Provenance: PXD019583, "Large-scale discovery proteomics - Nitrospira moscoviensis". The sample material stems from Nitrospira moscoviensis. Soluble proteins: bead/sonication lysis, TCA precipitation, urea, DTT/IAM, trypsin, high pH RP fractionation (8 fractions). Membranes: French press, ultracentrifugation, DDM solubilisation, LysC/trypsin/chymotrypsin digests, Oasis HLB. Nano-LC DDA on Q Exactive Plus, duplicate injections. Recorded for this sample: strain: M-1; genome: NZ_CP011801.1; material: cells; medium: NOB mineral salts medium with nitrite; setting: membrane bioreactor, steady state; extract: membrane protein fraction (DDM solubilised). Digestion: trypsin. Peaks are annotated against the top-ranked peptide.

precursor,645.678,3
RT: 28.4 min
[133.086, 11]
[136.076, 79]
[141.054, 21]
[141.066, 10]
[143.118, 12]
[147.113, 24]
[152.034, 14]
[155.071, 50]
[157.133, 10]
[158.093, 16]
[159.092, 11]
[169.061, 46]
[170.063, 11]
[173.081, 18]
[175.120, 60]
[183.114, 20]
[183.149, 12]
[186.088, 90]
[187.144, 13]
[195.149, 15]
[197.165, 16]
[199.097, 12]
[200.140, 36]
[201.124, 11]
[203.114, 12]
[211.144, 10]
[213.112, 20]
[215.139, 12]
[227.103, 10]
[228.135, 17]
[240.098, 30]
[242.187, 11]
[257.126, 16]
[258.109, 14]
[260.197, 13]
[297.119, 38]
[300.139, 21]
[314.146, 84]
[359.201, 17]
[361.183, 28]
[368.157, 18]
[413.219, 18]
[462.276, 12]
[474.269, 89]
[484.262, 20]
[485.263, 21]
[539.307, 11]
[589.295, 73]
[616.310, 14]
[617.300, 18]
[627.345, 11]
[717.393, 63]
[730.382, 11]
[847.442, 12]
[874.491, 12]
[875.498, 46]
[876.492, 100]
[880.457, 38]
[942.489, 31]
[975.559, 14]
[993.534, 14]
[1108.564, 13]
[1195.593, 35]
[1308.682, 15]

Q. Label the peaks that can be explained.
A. 175.12 (y1); 361.18 (y3); 474.27 (y4); 589.30 (y5); 717.39 (y6); 359.20 (y6^2+); 880.46 (y7); 993.53 (y8); 1108.56 (y9); 1195.59 (y10); 1308.68 (y11); 242.19 (b2); 627.35 (b5); 942.49 (b8); 158.09 (y1-NH3); 136.08 (immonium Y)

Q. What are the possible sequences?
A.
1. KLEQQLSDLYKDIGER (prob. 99%)